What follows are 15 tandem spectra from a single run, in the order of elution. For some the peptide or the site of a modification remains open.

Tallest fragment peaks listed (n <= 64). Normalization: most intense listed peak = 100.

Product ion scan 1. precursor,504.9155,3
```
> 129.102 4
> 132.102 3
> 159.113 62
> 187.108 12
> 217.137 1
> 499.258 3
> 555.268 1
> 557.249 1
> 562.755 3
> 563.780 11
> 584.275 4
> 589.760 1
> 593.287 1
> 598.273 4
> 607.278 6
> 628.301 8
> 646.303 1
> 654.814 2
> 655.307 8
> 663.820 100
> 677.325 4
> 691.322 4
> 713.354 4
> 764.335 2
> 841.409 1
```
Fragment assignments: y1 = 132.102, y5 = 557.249, y6 = 713.354, y8 = 841.409, y9++ = 499.258, y10++ = 563.780, y11++ = 628.301, y12++ = 663.820, b2 = 187.108, b13++ = 691.322, y10-NH3++ = 555.268, y12-H2O++ = 654.814, b6-NH3 = 655.307, a2 = 159.113
Top hit: SVAEERAGRHC(+57.02)GAL [99%]
Modified residues: carbamidomethylation on C11
Molecular formula: C60H101N23O21S
Calculated mass: 1511.7263 Da
Cleavages seen: 8 of 13

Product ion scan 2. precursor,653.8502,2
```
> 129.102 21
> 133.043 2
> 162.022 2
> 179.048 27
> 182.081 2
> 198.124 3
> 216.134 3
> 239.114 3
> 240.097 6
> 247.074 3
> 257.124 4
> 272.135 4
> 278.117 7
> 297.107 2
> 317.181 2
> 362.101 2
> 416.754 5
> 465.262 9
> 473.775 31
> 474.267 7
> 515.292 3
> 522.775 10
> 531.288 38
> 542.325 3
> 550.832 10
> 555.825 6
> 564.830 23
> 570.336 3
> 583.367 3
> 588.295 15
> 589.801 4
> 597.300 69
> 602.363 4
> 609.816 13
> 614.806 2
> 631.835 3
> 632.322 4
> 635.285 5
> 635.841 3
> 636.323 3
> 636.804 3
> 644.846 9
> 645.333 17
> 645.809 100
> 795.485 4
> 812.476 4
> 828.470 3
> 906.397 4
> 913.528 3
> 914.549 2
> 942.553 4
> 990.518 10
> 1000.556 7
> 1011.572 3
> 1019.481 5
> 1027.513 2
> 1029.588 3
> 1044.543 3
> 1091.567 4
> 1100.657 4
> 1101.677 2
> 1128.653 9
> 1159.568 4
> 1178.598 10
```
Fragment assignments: y1 = 179.048, y2 = 278.117, y8 = 990.518, y9 = 1091.567, y10 = 1178.598, y10++ = 589.801, b2 = 216.134, b3 = 317.181, b5 = 570.336, b7 = 795.485, b8 = 942.553, b9 = 1029.588, b9++ = 515.292, b10 = 1128.653, b10++ = 564.830, b2-H2O = 198.124, b9-H2O = 1011.572, b10-H2O++ = 555.825, a10 = 1100.657, p-H2O++ = 644.846, p-NH3++ = 645.333, immonium C(cam) = 133.043
Top hit: KSTPRPKFSVC(+57.02) [99%]
Modified residues: carbamidomethylation on C11
Molecular formula: C57H95N17O16S
Calculated mass: 1305.6863 Da
Cleavages seen: 8 of 10

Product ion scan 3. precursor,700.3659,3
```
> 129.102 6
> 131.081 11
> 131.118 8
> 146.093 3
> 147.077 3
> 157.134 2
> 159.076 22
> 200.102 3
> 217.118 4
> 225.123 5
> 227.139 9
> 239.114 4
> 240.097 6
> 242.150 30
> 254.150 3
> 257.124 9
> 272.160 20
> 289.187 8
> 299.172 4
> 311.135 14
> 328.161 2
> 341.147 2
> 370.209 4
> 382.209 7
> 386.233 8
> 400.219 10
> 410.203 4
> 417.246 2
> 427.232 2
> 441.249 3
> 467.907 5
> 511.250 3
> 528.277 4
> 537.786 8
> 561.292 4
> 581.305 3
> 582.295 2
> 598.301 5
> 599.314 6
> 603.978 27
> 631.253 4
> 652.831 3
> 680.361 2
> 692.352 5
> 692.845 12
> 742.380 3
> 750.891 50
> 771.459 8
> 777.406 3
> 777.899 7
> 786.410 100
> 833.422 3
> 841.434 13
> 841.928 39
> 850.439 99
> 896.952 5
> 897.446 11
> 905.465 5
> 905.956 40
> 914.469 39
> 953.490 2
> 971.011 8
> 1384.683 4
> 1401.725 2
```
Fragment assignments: y1 = 147.077, y6 = 771.459, y6++ = 386.233, y9++ = 537.786, y11++ = 652.831, y13++ = 750.891, y14++ = 786.410, y15++ = 850.439, y16++ = 914.469, y17++ = 971.011, b2 = 159.076, b3 = 272.160, b4 = 400.219, b5 = 528.277, b6 = 599.314, y12-NH3 = 1384.683, y12-H2O++ = 692.352, y12-NH3++ = 692.845, y13-NH3++ = 742.380, y14-H2O++ = 777.406, y14-NH3++ = 777.899, y15-H2O++ = 841.434, y15-NH3++ = 841.928, y16-H2O++ = 905.465, y16-NH3++ = 905.956, b3-H2O = 254.150, b4-H2O = 382.209, b5-NH3 = 511.250, b6-H2O = 581.305, a2 = 131.081, QA internal = 200.102, LQ internal = 242.150, QQ internal = 257.124, QAV internal = 299.172, QQA internal = 328.161, LQQ internal = 370.209, QQAV internal = 427.232, ALQQ internal = 441.249, PTESTD internal = 631.253
Top hit: SALQQAVPTESTDNRRVVQ [99%]
Modified residues: none
Molecular formula: C86H147N29O32
Calculated mass: 2098.0767 Da
Cleavages seen: 9 of 18

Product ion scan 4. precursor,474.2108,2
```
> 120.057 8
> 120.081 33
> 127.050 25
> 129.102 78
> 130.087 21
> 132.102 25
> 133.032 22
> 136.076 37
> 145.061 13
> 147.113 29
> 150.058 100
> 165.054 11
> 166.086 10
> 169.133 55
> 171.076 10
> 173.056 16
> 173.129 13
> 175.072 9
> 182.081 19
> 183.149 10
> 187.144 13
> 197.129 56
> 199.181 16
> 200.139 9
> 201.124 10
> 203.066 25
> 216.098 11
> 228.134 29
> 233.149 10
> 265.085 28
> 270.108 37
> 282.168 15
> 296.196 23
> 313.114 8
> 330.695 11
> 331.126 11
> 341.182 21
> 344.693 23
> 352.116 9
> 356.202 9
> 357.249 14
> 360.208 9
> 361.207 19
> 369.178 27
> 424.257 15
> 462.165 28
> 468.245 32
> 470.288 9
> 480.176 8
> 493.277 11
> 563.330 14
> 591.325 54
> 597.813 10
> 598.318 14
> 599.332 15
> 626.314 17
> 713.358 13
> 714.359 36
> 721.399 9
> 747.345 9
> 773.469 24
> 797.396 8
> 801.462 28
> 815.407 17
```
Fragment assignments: y1 = 150.058, y2 = 265.085, y3 = 352.116, y4 = 480.176, b2 = 173.056, b3 = 270.108, b4 = 369.178, b5 = 468.245, y4-H2O = 462.165, a2 = 145.061, a4 = 341.182, PVV internal = 296.196, QSD-H2O internal = 313.114, QSD internal = 331.126, PVVQ internal = 424.257, PVVQSD internal = 626.314
Top hit: GDPVVQSDM [99%]
Modified residues: none
Molecular formula: C38H62N10O16S
Calculated mass: 946.4066 Da
Cleavages seen: 7 of 8

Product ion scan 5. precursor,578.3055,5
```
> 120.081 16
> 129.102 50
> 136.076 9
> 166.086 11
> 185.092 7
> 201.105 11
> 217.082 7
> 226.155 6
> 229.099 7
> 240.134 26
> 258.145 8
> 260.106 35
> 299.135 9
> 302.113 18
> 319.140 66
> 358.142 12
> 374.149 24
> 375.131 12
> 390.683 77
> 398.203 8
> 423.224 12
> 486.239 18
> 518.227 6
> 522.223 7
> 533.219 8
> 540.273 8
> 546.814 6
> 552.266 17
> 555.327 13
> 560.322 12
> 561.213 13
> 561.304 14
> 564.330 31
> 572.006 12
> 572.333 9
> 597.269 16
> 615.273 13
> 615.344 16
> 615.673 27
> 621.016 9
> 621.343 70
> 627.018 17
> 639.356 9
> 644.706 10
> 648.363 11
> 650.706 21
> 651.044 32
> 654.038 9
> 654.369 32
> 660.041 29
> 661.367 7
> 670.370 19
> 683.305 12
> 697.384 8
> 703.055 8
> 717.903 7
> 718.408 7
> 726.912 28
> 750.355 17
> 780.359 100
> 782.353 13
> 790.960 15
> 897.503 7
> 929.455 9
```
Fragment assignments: y1 = 166.086, y3 = 423.224, y4 = 552.266, y5 = 683.305, y6 = 780.359, y6++ = 390.683, b2 = 258.145, b9++ = 564.330, b11++ = 670.370, b12++ = 726.912, b13++ = 790.960, b16+++ = 627.018, b17+++ = 660.041, b18+++ = 703.055, b2-H2O = 240.134, b9-H2O++ = 555.327, b11-H2O++ = 661.367, b12-H2O++ = 717.903, PSN internal = 299.135, EPM internal = 358.142, PSNV internal = 398.203, PMEK internal = 486.239, MEKE internal = 518.227, immonium F = 120.081, b12-H2O++ 13C = 718.408
Top hit: EKKRKLETNPDIKPSNVEPMEKEF at M+1 [80%]; or EKKRKLETNPDIKPSN(+0.98)VEPMEKEF [15%]
A deamidated peptide is hard to tell from a heavier isotope of the unmodified one.

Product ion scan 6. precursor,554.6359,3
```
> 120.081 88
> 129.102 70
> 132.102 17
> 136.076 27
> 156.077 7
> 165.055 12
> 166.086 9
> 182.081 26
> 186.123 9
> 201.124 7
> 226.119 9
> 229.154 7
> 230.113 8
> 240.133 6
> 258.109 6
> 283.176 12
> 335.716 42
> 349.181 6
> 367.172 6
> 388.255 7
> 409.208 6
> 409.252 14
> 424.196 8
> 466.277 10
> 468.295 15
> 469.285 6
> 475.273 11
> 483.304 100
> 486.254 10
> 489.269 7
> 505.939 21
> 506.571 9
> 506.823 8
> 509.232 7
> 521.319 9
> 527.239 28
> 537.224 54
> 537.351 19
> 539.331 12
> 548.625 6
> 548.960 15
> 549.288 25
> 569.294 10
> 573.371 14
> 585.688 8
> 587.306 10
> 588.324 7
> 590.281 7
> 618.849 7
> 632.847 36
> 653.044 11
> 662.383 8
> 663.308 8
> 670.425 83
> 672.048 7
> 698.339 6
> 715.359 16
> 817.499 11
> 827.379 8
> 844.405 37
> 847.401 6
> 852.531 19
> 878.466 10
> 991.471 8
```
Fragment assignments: y1 = 132.102, y4 = 388.255, y6 = 573.371, y7 = 670.425, y7++ = 335.716, y8 = 817.499, y8++ = 409.252, y11++ = 588.324, b4 = 486.254, b5 = 587.306, b6 = 715.359, b7 = 844.405, b8 = 991.471, b2-H2O = 240.133, b5-H2O = 569.294, b6-NH3 = 698.339, b6-H2O++ = 349.181, b7-NH3 = 827.379, p-NH3+++ = 548.625, PGK internal = 283.176, PGKGK internal = 468.295, PGKGKA internal = 539.331, immonium F = 120.081, p-NH3+++ 13C = 548.960
Top hit: KEDITQEFPGKGKAL at M+1 [99%]
Modified residues: none
Molecular formula: C74H121N19O24
Calculated mass: 1659.8832 Da
Cleavages seen: 8 of 14

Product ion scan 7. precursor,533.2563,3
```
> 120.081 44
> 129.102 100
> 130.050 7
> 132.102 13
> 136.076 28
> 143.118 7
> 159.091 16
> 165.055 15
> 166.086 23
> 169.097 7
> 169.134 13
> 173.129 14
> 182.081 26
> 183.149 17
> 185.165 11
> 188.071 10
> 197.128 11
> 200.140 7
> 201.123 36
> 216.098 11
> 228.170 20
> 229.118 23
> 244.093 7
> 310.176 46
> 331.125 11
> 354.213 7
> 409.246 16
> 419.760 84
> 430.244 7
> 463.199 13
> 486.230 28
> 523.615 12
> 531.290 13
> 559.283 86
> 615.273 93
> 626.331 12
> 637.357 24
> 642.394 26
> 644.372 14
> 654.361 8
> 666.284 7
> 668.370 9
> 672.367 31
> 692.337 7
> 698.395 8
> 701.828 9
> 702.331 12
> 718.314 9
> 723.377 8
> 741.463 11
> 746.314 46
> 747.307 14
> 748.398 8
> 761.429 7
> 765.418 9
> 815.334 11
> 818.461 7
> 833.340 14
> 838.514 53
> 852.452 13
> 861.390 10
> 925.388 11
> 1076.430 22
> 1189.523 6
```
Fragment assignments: y1 = 182.081, y2 = 310.176, y3 = 409.246, y5 = 637.357, y6 = 765.418, y7 = 852.452, b4 = 486.230, b5 = 615.273, b6 = 746.314, b7 = 833.340, b9 = 1076.430, b10 = 1189.523, y6-NH3 = 748.398, b7-H2O = 815.334, SQD internal = 331.125, immonium Y = 136.076
Top hit: DRVDEMSQDIVKY [99%]
Modified residues: none
Molecular formula: C67H108N18O25S
Calculated mass: 1596.7454 Da
Cleavages seen: 9 of 12

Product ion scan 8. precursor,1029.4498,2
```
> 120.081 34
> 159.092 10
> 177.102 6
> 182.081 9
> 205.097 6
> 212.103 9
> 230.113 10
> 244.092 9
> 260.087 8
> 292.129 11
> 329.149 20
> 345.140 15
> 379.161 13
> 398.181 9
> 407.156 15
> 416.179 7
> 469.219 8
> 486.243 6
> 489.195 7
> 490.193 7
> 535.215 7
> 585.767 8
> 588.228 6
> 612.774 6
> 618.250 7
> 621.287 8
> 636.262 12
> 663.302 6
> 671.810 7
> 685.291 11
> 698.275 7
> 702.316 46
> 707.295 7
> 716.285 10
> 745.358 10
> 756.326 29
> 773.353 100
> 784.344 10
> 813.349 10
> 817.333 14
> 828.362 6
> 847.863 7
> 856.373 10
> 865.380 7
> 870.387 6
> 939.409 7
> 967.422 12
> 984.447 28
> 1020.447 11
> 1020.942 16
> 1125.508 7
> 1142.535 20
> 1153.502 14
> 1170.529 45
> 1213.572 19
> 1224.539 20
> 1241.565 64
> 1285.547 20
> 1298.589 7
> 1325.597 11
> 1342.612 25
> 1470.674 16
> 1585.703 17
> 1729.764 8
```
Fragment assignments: y1 = 182.081, y2 = 329.149, y5 = 588.228, y6 = 716.285, y7 = 817.333, y11 = 1285.547, b4 = 486.243, b6 = 702.316, b7 = 773.353, b9 = 984.447, b10 = 1170.529, b10++ = 585.767, b11 = 1241.565, b11++ = 621.287, b12 = 1342.612, b12++ = 671.810, b13 = 1470.674, b14 = 1585.703, b16 = 1729.764, b16++ = 865.380, y6-H2O = 698.275, b4-NH3 = 469.219, b6-NH3 = 685.291, b7-NH3 = 756.326, b9-NH3 = 967.422, b10-NH3 = 1153.502, b11-NH3 = 1224.539, b11-NH3++ = 612.774, b12-NH3 = 1325.597, b12-NH3++ = 663.302, b14-H2O++ = 784.344, b15-NH3++ = 828.362, b16-H2O++ = 856.373, a7 = 745.358, a10 = 1142.535, a11 = 1213.572, p-H2O++ = 1020.447, p-NH3++ = 1020.942, GF-CO internal = 177.102, GF internal = 205.097, PN internal = 212.103, TQ internal = 230.113, QD internal = 244.092, DSG internal = 260.087, SGF internal = 292.129, TQD internal = 345.140, PNW internal = 398.181, DSGF internal = 407.156, ATQD internal = 416.179, immonium F = 120.081, immonium W = 159.092
Top hit: QNSRSEAPNWATQDSGFY [99%]
Modified residues: none
Molecular formula: C88H124N26O32
Calculated mass: 2056.8875 Da
Cleavages seen: 11 of 17

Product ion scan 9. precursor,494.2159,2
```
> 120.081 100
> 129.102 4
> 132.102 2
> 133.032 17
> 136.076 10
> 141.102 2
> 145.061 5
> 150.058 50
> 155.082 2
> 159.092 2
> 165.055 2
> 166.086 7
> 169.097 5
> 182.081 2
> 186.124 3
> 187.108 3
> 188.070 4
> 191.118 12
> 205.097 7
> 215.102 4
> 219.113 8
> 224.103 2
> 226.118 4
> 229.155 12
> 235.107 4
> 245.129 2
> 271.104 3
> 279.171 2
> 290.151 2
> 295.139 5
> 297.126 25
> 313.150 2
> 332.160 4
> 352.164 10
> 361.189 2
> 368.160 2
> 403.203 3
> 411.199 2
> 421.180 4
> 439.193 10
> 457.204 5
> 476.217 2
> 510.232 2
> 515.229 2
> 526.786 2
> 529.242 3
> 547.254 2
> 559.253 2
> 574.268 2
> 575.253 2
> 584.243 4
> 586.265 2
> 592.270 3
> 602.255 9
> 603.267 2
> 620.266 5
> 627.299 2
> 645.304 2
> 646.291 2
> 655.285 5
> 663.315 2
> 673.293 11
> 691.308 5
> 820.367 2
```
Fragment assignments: y1 = 150.058, y2 = 297.126, y3 = 368.160, b2 = 145.061, b6 = 457.204, b7 = 620.266, b8 = 691.308, b4-H2O = 271.104, b6-H2O = 439.193, b8-H2O = 673.293, b9-H2O = 820.367, a7 = 592.270, PA-CO internal = 141.102, GP internal = 155.082, PA internal = 169.097, AF-CO internal = 191.118, AF internal = 219.113, GPA internal = 226.118, AY internal = 235.107, SGPA internal = 313.150, PAY internal = 332.160, immonium F = 120.081, immonium Y = 136.076
Top hit: SGSGPAYAFM [99%]
Modified residues: none
Molecular formula: C44H62N10O14S
Calculated mass: 986.4168 Da
Cleavages seen: 5 of 9

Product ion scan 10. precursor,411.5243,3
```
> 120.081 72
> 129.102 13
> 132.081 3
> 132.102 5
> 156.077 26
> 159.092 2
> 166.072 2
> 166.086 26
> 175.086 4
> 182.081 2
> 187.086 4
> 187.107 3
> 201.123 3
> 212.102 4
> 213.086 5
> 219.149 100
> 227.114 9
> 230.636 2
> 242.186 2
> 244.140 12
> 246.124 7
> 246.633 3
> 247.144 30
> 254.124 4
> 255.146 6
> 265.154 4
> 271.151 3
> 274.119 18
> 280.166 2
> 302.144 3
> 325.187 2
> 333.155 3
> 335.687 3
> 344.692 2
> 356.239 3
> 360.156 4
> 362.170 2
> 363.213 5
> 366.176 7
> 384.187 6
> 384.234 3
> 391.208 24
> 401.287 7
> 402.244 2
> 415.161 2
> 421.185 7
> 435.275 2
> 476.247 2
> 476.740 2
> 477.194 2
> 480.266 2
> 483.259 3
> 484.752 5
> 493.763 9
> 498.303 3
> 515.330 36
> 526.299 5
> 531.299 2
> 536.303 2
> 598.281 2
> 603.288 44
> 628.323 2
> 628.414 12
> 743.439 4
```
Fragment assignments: y1 = 156.077, y2 = 255.146, y3 = 384.187, y4 = 483.259, y5 = 598.281, b2 = 274.119, b3 = 421.185, y3-H2O = 366.176, a2 = 246.124, FVD internal = 362.170, FVDD internal = 477.194, immonium F = 120.081, immonium W = 159.092
Top hit: SWFVDDVEVH [99%]
Modified residues: none
Molecular formula: C57H77N13O18
Calculated mass: 1231.5510 Da
Cleavages seen: 7 of 9

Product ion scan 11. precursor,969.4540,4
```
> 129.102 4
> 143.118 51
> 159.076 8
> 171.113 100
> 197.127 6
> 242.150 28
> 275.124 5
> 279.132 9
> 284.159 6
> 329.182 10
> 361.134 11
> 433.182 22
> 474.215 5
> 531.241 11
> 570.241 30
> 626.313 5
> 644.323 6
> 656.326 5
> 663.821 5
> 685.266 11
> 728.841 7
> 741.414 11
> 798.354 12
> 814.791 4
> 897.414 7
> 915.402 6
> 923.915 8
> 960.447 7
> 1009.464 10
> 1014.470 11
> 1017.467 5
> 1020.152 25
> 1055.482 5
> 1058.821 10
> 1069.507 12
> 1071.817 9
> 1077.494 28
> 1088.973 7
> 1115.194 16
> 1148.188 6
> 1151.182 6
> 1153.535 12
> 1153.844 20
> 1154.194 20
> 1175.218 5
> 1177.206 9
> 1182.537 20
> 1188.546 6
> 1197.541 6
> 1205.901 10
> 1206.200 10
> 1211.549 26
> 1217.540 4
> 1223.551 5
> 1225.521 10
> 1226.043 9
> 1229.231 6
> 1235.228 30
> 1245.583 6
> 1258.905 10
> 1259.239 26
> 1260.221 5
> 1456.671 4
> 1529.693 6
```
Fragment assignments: y3 = 433.182, y4 = 570.241, y5 = 685.266, y6 = 798.354, y7 = 897.414, y9 = 1069.507, y11++ = 663.821, y15++ = 923.915, y18++ = 1088.973, y21++ = 1225.521, y26++ = 1529.693, y26+++ = 1020.152, y28+++ = 1077.494, y29+++ = 1115.194, y30+++ = 1153.535, y31+++ = 1182.537, y32+++ = 1211.549, y33+++ = 1235.228, y34+++ = 1258.905, b2 = 171.113, b3 = 242.150, b4 = 329.182, b6 = 531.241, b7 = 644.323, b13++ = 656.326, b20++ = 1014.470, y15-NH3++ = 915.402, b7-H2O = 626.313, a2 = 143.118, AS internal = 159.076, HH internal = 275.124, ASSD internal = 361.134, y34+++ 13C = 1259.239
Top hit: VAASSDIGDPLRELGSEC(+57.02)GIEFDEEKTAVIDHHNY at M+1 [99%]
Modified residues: carbamidomethylation on C18
Molecular formula: C165H253N45O61S
Calculated mass: 3872.7799 Da
Cleavages seen: 19 of 34

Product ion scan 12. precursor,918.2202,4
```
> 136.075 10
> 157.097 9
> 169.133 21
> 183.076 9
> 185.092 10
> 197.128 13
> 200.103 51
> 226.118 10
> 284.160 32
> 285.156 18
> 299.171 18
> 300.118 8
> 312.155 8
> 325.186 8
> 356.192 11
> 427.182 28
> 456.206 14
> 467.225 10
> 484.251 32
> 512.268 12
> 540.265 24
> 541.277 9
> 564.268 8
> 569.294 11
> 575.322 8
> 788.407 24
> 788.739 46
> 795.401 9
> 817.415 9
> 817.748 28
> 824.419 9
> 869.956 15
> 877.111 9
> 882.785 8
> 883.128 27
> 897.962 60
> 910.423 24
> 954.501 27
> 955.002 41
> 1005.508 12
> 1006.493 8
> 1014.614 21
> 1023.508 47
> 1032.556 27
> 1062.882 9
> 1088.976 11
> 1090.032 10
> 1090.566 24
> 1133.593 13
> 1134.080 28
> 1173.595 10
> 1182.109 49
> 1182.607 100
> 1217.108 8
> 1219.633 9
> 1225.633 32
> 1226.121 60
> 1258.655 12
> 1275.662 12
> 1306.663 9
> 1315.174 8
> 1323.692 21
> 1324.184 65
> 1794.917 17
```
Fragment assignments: y5 = 575.322, y9 = 1014.614, y16 = 1794.917, y16++ = 897.962, y17++ = 954.501, y19++ = 1032.556, y21++ = 1133.593, y22++ = 1182.109, y22+++ = 788.407, y23++ = 1225.633, y23+++ = 817.415, y25++ = 1323.692, y25+++ = 882.785, b2 = 200.103, b3 = 299.171, b4 = 356.192, b5 = 484.251, b8 = 795.401, b9 = 910.423, b10 = 1023.508, b12 = 1219.633, b13 = 1306.663, y22-NH3++ = 1173.595, y23-NH3++ = 1217.108, y25-NH3++ = 1315.174, b2-NH3 = 183.076, b5-NH3 = 467.225, b10-H2O = 1005.508, b10-NH3 = 1006.493, VG internal = 157.097, PV-CO internal = 169.133, SP internal = 185.092, PV internal = 197.128, QP internal = 226.118, PVS internal = 284.160, QVG internal = 285.156, PSD internal = 300.118, PDV internal = 312.155, LPN internal = 325.186, PDVD internal = 427.182, PSDGV internal = 456.206, PDVDL internal = 540.265, PSDGVL internal = 569.294, y22+++ 13C = 788.739, y23+++ 13C = 817.748, y17++ 13C = 955.002, y22++ 13C = 1182.607, y25++ 13C = 1324.184
Top hit: AQVGQPDVDLPVSPSDGVLPNSTHEDGILRPSMKL at M+1 [90%]
Modified residues: none
Molecular formula: C158H258N44O54S
Calculated mass: 3667.8516 Da
Cleavages seen: 15 of 34

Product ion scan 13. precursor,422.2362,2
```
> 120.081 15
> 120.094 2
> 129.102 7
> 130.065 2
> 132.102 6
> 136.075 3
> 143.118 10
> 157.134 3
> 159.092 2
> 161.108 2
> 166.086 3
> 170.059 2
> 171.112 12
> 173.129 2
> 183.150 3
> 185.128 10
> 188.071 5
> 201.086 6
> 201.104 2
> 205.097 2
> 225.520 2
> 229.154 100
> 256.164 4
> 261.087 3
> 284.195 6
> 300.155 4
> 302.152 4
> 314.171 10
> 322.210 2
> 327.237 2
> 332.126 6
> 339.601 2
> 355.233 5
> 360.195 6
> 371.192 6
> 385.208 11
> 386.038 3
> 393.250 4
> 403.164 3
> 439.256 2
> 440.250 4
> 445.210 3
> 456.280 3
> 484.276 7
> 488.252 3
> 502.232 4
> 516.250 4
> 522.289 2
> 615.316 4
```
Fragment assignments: y1 = 132.102, y2 = 229.154, y3 = 360.195, b2 = 171.112, b3 = 284.195, b4 = 355.233, b5 = 484.276, b6 = 615.316, a2 = 143.118, a4 = 327.237, a5 = 456.280, AL-CO internal = 157.134, AL internal = 185.128, AE internal = 201.086, ALA internal = 256.164, LAE internal = 314.171, AEM internal = 332.126, ALAE internal = 385.208, LAEM internal = 445.210
Top hit: VALAEMPL [99%]
Modified residues: none
Molecular formula: C38H66N8O11S
Calculated mass: 842.4572 Da
Cleavages seen: 6 of 7

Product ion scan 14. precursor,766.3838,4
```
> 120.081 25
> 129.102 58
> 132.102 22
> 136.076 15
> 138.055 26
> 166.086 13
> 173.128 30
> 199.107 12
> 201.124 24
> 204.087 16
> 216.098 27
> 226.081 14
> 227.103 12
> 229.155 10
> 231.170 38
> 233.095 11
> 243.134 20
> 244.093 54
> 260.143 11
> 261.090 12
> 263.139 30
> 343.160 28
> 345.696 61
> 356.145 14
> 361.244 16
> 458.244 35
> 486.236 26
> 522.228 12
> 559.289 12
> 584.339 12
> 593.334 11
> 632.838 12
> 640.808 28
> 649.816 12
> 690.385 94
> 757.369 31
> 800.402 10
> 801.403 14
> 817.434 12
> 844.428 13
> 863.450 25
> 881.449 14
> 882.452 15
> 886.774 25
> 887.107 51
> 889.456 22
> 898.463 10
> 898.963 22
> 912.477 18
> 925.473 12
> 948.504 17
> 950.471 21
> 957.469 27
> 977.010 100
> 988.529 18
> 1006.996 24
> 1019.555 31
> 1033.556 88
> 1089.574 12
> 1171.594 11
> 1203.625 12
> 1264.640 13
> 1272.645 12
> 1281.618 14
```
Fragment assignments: y1 = 132.102, y3 = 361.244, y5 = 593.334, y6 = 690.385, y6++ = 345.696, y8 = 950.471, y16++ = 882.452, b2 = 244.093, b3 = 343.160, b8 = 912.477, b11++ = 649.816, b17++ = 957.469, b18++ = 1006.996, b2-H2O = 226.081, b11-H2O++ = 640.808, a2 = 216.098, PTMK internal = 458.244, PTMKT internal = 559.289
Top hit: NEVQEKAIEEQMVAAKDVVMEPTMKTL at M+1 [90%]
Modified residues: none
Molecular formula: C130H221N33O45S3
Calculated mass: 3060.5181 Da
Cleavages seen: 11 of 26

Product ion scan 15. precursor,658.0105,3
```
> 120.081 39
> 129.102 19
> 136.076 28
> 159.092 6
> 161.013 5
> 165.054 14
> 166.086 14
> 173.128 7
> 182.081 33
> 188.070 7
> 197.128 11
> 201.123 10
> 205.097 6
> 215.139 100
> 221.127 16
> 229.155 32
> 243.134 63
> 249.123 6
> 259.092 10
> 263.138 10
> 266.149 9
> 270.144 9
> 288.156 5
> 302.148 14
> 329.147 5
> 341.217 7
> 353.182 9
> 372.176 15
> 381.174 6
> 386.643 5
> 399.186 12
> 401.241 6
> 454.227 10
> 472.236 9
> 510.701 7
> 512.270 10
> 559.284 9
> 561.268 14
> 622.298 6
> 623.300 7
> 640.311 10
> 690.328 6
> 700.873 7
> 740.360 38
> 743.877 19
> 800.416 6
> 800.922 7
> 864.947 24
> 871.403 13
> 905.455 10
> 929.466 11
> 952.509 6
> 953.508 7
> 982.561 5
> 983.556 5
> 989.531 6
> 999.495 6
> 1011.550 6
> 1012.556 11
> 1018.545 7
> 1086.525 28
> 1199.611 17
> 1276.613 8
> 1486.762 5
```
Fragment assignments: y1 = 182.081, y2 = 329.147, y6 = 740.360, y7 = 871.403, y8 = 999.495, y9 = 1086.525, y10 = 1199.611, y13 = 1486.762, y13++ = 743.877, y15++ = 864.947, y16++ = 929.466, b2 = 243.134, b3 = 372.176, a2 = 215.139, IS-CO internal = 173.128, IS internal = 201.123, EE internal = 259.092, ISS-H2O internal = 270.144, ISS internal = 288.156, ISSI internal = 401.241, PKADF internal = 559.284, immonium F = 120.081, immonium Y = 136.076
Top hit: LEEISSIISKMPKADFY at M+1 [99%]
Modified residues: none
Molecular formula: C90H143N19O28S
Calculated mass: 1970.0071 Da
Cleavages seen: 11 of 16

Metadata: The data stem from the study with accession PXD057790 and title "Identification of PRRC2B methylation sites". Sample from Homo sapiens. The study asks whether arginines in the RG-rich regions of the human RNA-binding protein PRRC2B are methylated. HA-tagged PRRC2B was immunoprecipitated from transfected HEK 293T cells, digested with chymotrypsin and analysed by LC-MS/MS to map methylated arginines. Conditions of this sample: strain: HEK 293T; extract: chymotrypsin digest. The protein sample was treated with chymotrypsin for digestion. Instrument = Q Exactive; fragmentation = HCD.